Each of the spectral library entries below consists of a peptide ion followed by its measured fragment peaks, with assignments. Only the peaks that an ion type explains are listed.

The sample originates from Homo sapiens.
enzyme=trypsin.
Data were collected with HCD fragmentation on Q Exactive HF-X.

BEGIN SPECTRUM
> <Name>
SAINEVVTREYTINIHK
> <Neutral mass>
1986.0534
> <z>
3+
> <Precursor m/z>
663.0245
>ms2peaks
147.1123=0.36 "y1"
159.0764=0.44 "b2"
272.1599=0.18 "b3"
284.1708=0.42 "y2"
343.1583=0.09 "int. NEV"
511.2937=0.08 "y4"
637.8401=0.17 "y10 2+"
687.3807=0.34 "y11 2+"
728.3876=0.08 "y12-NH3 2+"
736.9131=0.36 "y12 2+"
792.9102=0.15 "y13-NH3 2+"
801.4314=0.26 "y13 2+"
849.9409=0.27 "y14-NH3 2+"
858.4543=1.00 "y14 2+"
914.9914=0.27 "y15 2+"
END SPECTRUM
Conf.: 0.99

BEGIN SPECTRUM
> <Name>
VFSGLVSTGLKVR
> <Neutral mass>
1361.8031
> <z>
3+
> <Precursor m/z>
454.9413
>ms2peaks
120.0807=1.00 "immonium F"
143.1175=0.04 "int. GL-CO"
145.0600=0.03 "int. SG"
169.0975=0.05 "int. VS-H2O"
171.1124=0.04 "int. GL"
175.1188=0.13 "y1"
185.1645=0.32 "int. LV-CO"
187.1069=0.03 "int. VS"
207.1126=0.06 "int. FS-CO"
213.1592=0.17 "int. LV"
219.1488=0.62 "a2"
235.1074=0.04 "int. FS"
240.1338=0.02 "int. SGL-H2O"
247.1433=0.16 "b2"
258.1443=0.36 "int. SGL"
270.1795=0.02 "int. GLV"
274.1183=0.06 "int. FSG-H2O"
274.1857=0.03 "y2"
292.1274=0.05 "int. FSG"
337.2200=0.04 "y6 2+"
357.2129=0.05 "int. SGLV"
380.7369=0.10 "y7 2+"
402.2802=0.03 "y3"
405.2113=0.02 "int. FSGL"
430.2707=0.14 "y8 2+"
486.2695=0.02 "b5-H2O"
486.8105=0.05 "y9 2+"
504.2798=0.02 "b5"
515.3165=0.07 "y10 2+"
558.8402=0.22 "y11 2+"
572.3862=0.14 "y5"
623.3661=0.04 "y12-H2O 2+"
632.3759=0.19 "y12 2+"
673.4341=0.14 "y6"
760.4656=0.55 "y7"
859.5338=0.22 "y8"
1029.6425=0.02 "y10"
END SPECTRUM
Conf.: 0.99

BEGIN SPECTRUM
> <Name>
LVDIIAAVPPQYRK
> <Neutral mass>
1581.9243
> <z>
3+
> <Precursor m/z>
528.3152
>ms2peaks
129.1026=0.62 "y1-H2O"
130.0866=0.20 "y1-NH3"
136.0758=0.47 "immonium Y"
147.1130=0.37 "y1"
185.1651=0.98 "a2"
213.1602=0.27 "b2"
242.1503=0.09 "int. AAV"
256.1660=0.21 "int. IAA"
328.1869=0.33 "b3"
339.2013=0.04 "int. AAVP"
342.2037=0.16 "int. DII"
346.1999=0.11 "y5 2+"
355.2337=0.06 "int. IAAV"
394.7249=0.56 "y6 2+"
691.3910=0.19 "y5"
788.4415=1.00 "y6"
887.5101=0.10 "y7"
958.5474=0.13 "y8"
1029.5861=0.15 "y9"
END SPECTRUM
Conf.: 0.99

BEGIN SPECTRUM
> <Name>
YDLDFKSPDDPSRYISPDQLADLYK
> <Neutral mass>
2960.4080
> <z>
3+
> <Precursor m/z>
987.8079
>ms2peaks
229.1176=0.04 "int. DL"
251.1015=0.07 "a2"
276.1692=0.11 "int. FK"
279.0968=0.26 "b2"
310.1750=0.26 "y2"
344.1425=0.07 "int. DLD"
363.2030=0.04 "int. FKS"
392.1810=0.06 "b3"
423.2596=0.18 "y3"
491.2119=0.05 "int. DLDF"
507.2058=0.29 "b4"
538.2871=0.09 "y4"
626.2839=0.08 "a5"
640.2936=0.04 "int. PDQLAD"
654.2744=0.16 "b5"
704.3746=0.05 "int. PSRYIS"
722.4026=0.04 "y6"
782.3696=0.07 "b6"
791.4182=0.04 "y13 2+"
850.4694=0.10 "y7"
857.4167=0.04 "y22 3+"
869.4008=0.28 "b7"
874.9432=0.04 "y15-NH3 2+"
883.4549=1.00 "y15 2+"
895.1110=0.12 "y23 3+"
906.9203=0.05 "b15 2+"
907.4248=0.08 "b15 2+ isotope"
933.4588=0.06 "y24 3+"
940.9722=0.17 "y16 2+"
950.4297=0.07 "b16 2+"
981.8011=0.05 "precursor-H2O 3+"
1047.0127=0.35 "y18 2+"
1056.4768=0.06 "b18 2+"
1062.5411=0.11 "y9"
1082.0187=0.07 "y19-NH3 2+"
1090.5281=0.49 "y19 2+"
1120.5044=0.10 "b19 2+"
1149.5714=0.11 "y10"
1154.5736=0.19 "y20 2+"
1196.5065=0.27 "b10"
1228.1063=0.12 "y21 2+"
1270.0769=0.14 "b22 2+"
1285.6221=0.08 "y22 2+"
1326.6099=0.05 "b23 2+"
END SPECTRUM
Conf.: 0.99